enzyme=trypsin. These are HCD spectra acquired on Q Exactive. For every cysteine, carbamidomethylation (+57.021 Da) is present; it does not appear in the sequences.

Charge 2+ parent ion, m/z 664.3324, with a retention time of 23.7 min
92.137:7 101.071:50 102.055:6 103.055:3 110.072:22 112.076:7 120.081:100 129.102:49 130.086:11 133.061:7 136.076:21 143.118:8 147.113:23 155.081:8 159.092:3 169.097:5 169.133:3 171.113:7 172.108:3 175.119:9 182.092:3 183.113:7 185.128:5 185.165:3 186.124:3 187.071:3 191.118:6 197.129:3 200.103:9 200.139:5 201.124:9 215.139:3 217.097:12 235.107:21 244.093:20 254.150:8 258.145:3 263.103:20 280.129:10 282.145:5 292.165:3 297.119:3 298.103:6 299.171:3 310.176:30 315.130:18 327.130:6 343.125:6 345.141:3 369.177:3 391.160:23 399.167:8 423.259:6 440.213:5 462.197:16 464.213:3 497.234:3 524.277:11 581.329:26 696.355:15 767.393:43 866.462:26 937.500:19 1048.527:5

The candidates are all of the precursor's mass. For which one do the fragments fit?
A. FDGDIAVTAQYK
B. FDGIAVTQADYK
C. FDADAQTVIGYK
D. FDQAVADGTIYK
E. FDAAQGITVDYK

Choice D (FDQAVADGTIYK). Matched b and y fragment ions: 3 for A, 3 for B, 3 for C, 11 for D and 4 for E.

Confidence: 99%
Assigned peaks: 147.113 is y1, 310.176 is y2, 423.259 is y3, 581.329 is y5, 696.355 is y6, 767.393 is y7, 866.462 is y8, 937.500 is y9, 263.103 is b2, 391.160 is b3, 462.197 is b4, 129.102 is y1-H2O, 130.086 is y1-NH3, 292.165 is y2-H2O, 1048.527 is y10-NH3, 524.277 is y10-H2O(2+), 235.107 is a2, 143.118 is AV-CO internal, 171.113 is AV internal, 172.108 is QA-CO internal, 187.071 is AD internal, 197.129 is TI-H2O internal, 200.103 is QA internal, 215.139 is TI internal, 244.093 is DQ internal, 299.171 is QAV internal, 315.130 is DQA internal, 345.141 is ADGT internal, 101.071 is immonium Q, 120.081 is immonium F, 136.076 is immonium Y